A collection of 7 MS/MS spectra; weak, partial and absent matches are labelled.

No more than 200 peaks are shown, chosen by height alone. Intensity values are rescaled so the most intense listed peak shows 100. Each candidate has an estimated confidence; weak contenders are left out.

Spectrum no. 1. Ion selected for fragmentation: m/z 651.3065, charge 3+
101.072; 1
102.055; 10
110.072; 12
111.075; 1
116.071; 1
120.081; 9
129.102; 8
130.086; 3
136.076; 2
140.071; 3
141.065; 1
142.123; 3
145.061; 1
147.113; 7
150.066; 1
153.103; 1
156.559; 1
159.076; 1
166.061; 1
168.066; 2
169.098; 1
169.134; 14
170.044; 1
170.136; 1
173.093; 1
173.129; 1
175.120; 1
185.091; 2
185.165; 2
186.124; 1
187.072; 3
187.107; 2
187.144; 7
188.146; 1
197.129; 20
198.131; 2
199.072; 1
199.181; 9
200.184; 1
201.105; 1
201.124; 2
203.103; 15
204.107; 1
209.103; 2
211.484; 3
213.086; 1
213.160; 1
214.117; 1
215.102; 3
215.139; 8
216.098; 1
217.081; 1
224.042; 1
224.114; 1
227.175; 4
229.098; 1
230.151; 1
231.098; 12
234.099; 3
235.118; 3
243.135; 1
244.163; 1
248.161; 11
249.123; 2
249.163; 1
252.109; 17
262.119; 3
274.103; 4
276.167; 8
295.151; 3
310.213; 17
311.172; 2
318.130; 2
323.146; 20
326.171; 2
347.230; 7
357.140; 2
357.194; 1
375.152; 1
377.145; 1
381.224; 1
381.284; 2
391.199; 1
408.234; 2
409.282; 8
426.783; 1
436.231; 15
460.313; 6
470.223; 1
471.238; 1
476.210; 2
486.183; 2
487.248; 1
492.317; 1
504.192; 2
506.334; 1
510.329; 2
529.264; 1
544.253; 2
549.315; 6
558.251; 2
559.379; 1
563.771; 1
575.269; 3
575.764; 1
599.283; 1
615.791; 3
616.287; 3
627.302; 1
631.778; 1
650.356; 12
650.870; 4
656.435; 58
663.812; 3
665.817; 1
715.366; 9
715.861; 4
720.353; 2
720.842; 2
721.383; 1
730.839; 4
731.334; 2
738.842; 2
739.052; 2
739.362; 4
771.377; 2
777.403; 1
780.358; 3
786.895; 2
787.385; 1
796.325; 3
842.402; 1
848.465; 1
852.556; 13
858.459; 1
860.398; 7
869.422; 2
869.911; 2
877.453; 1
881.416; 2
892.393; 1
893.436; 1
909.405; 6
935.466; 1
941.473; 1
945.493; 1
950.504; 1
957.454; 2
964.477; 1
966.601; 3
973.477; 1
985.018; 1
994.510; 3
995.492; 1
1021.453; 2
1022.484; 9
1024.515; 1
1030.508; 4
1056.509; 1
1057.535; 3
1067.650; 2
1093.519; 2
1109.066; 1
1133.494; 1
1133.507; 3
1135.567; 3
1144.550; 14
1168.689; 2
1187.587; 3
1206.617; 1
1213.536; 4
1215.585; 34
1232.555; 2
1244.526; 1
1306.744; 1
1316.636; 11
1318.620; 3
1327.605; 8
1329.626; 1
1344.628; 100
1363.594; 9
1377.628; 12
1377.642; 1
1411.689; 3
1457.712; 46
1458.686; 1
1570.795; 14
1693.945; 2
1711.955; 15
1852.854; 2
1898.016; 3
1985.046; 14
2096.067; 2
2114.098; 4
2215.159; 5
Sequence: no peptide assigned

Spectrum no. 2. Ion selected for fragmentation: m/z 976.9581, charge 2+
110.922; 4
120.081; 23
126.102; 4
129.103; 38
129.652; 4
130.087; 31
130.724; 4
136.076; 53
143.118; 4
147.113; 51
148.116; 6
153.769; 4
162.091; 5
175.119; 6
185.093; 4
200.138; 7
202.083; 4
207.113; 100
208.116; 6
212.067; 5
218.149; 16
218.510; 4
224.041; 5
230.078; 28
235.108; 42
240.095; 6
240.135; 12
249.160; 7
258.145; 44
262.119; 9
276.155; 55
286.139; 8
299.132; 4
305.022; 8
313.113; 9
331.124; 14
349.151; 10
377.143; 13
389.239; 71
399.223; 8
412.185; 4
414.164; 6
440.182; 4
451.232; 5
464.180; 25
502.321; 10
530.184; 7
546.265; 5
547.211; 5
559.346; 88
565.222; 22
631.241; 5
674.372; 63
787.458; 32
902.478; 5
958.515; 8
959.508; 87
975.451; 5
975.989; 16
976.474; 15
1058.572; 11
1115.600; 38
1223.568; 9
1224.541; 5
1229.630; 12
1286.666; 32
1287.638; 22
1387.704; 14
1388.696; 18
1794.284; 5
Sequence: SFNDTTGN(deam)GVGDLN(deam)GIIEK
Estimated confidence: 65%
Competing matches: SFNDTTGNGVGDLN(deam)GIIEK via the M+1 peak [5%]; something else [30%]
Fragment ions for the first candidate: 147.11 y1 | 276.16 y2 | 389.24 y3 | 502.32 y4 | 559.35 y5 | 674.37 y6 | 787.46 y7 | 902.48 y8 | 959.51 y9 | 1058.57 y10 | 1115.60 y11 | 1287.64 y13 | 1388.70 y14 | 235.11 b2 | 349.15 b3 | 464.18 b4 | 565.22 b5 | 129.10 y1-H2O | 130.09 y1-NH3 | 258.15 y2-H2O | 547.21 b5-H2O | 207.11 a2 | 202.08 int. ND-CO | 230.08 int. ND | 262.12 int. FN | 286.14 int. GDL | 313.11 int. NDT-H2O | 331.12 int. NDT | 377.14 int. FND | 399.22 int. LN(deam)GI | 120.08 immonium F | 148.12 y1 iso1 | 208.12 a2 iso1

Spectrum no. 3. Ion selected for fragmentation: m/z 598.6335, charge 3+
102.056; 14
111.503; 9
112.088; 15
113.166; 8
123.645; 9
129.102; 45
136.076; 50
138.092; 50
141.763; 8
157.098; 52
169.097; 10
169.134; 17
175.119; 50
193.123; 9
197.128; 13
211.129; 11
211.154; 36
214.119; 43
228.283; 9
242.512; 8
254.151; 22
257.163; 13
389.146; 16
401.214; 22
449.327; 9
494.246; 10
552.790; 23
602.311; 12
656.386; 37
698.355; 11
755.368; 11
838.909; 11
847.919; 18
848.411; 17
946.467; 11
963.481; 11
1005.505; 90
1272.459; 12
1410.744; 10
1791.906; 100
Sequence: VGGANYQVPVEVRPER + an aluminium ion in place of three protons (+23.958 Da) (site open)
Estimated confidence: 90%
Competing matches: none
Fragment ions: 175.12 y1 | 401.21 y3 | 656.39 y5 | 1005.51 y8 | 552.79 y9++ | 698.36 y11++ | 755.37 y12++ | 847.92 y15++ | 157.10 b2 | 214.12 b3 | 494.25 y8-H2O++ | 838.91 y15-H2O++ | 129.10 a2 | 169.13 int. VP-CO | 197.13 int. VP | 102.06 immonium E | 112.09 immonium R-NH3 | 136.08 immonium Y

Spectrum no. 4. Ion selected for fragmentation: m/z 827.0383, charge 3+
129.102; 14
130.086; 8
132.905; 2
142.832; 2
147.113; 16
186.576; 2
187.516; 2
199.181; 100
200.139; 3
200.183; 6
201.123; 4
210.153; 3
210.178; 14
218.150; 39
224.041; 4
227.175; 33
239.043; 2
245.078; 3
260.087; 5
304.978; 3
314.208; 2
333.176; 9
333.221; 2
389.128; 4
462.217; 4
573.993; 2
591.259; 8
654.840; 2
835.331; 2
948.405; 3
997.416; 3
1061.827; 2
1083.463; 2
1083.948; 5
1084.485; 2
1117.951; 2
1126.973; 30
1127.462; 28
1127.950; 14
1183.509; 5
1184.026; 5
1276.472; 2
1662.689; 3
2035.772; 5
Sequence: ILSGDE(me)EEIEMRDLEDEEDAK
Estimated confidence: 15%
Competing matches: ILSGDEE(me)EIEMRDLEDEEDAK [15%]; ILSGDEEE(me)IEMRDLEDEEDAK [15%]; ILSGDEEEIE(me)MRDLEDEEDAK [15%]; something else [40%]
Fragment ions for the first candidate: 147.11 y1 | 218.15 y2 | 333.18 y3 | 462.22 y4 | 591.26 y5 | 835.33 y7 | 948.41 y8 | 997.42 y16++ | 1083.46 y18++ | 1126.97 y19++ | 1183.51 y20++ | 227.18 b2 | 314.21 b3 | 129.10 y1-H2O | 130.09 y1-NH3 | 200.14 y2-H2O | 201.12 y2-NH3 | 1117.95 y19-H2O++ | 199.18 a2 | 245.08 int. ED | 260.09 int. SGD | 200.18 a2 iso1

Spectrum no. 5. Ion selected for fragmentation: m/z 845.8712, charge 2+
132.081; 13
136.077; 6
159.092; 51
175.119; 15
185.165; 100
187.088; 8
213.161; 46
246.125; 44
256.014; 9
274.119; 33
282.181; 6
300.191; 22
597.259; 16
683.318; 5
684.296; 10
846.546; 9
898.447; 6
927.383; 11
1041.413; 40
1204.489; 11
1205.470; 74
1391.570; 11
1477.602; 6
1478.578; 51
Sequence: VISWYDNESGYSN(deam)R
Estimated confidence: 95%
Competing matches: none
Intensity explained: 82%
Fragment ions: 175.12 y1 | 597.26 y5 | 684.30 y6 | 927.38 y8 | 1205.47 y10 | 1391.57 y11 | 1478.58 y12 | 213.16 b2 | 300.19 b3 | 282.18 b3-H2O | 185.17 a2 | 246.13 int. SW-CO | 274.12 int. SW | 136.08 immonium Y | 159.09 immonium W

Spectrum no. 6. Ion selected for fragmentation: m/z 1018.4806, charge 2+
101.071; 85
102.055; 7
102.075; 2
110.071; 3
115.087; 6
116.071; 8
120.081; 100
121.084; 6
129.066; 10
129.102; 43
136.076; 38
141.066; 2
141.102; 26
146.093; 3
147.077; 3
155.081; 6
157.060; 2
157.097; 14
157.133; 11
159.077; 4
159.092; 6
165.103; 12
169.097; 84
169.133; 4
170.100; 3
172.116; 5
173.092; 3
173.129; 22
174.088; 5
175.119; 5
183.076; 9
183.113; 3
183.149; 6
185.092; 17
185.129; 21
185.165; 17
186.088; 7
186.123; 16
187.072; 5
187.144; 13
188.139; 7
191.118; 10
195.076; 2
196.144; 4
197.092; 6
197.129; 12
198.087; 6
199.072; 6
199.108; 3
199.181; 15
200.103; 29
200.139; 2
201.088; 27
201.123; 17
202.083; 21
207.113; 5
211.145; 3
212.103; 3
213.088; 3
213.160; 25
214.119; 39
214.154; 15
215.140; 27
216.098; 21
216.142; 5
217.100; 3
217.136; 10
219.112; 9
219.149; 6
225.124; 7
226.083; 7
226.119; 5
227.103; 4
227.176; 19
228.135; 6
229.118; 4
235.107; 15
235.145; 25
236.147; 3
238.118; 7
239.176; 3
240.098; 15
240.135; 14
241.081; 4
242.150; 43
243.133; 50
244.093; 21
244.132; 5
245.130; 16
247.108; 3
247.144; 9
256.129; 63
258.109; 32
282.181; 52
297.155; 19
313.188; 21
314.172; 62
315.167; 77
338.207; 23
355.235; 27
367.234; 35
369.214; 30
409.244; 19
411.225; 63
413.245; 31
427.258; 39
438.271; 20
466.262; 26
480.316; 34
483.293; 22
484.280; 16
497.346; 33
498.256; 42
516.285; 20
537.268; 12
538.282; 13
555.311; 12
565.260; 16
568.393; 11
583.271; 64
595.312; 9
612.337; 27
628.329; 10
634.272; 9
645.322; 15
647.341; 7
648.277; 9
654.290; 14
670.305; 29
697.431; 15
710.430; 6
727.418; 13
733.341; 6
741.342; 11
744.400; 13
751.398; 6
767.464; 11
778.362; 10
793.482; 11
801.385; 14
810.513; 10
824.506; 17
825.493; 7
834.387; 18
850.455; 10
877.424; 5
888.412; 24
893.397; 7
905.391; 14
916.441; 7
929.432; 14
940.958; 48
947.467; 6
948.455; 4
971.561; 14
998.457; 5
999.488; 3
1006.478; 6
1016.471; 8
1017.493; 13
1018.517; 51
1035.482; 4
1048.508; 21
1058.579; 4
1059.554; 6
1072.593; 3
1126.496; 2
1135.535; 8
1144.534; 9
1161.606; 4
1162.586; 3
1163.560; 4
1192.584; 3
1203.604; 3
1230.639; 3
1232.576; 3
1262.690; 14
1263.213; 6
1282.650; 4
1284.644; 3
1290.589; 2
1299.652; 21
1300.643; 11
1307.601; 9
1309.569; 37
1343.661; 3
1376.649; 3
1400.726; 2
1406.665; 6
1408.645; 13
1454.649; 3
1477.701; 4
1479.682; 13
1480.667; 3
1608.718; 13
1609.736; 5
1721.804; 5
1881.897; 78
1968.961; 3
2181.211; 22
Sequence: NSLIEAVC[+71.0371]ELDE[+14.0157]ELMDK
Estimated confidence: 15%
Competing matches: NSLIEAVC[+71.0371]ELDEE[+14.0157]LMDK [15%]; NSLIEAVC[+71.0371]ELDEELMD[+14.0157]K [10%]; something else [60%]
Fragment ions for the first candidate: 778.36 y6 | 893.40 y7 | 1006.48 y8 | 1135.54 y9 | 1309.57 y10 | 1408.65 y11 | 1479.68 y12 | 1608.72 y13 | 1721.80 y14 | 202.08 b2 | 315.17 b3 | 628.33 b6 | 129.10 y1-H2O | 244.13 y2-H2O | 297.16 b3-H2O | 411.23 b4-NH3 | 174.09 a2 | 102.06 immonium E

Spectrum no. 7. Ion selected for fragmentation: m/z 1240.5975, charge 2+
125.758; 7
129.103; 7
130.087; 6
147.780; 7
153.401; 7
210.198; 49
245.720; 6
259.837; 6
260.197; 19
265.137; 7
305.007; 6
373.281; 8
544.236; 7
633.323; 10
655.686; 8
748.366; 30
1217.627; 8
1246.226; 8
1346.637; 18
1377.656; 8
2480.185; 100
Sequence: RYLAEN(deam)NIEIEMAEGDEELLK
Estimated confidence: 85%
Competing matches: something else [15%]
Intensity explained: 59%
Fragment ions: 260.20 y2 | 373.28 y3 | 748.37 b6 | 1217.63 b10 | 1346.64 b11 | 129.10 y1-H2O | 130.09 y1-NH3 | 2480.19 precursor

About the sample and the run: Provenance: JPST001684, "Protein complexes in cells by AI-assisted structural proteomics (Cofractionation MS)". This sample is of Bacillus subtilis subsp. subtilis str. 168 origin. Digested with trypsin. The instrument used was Q Exactive.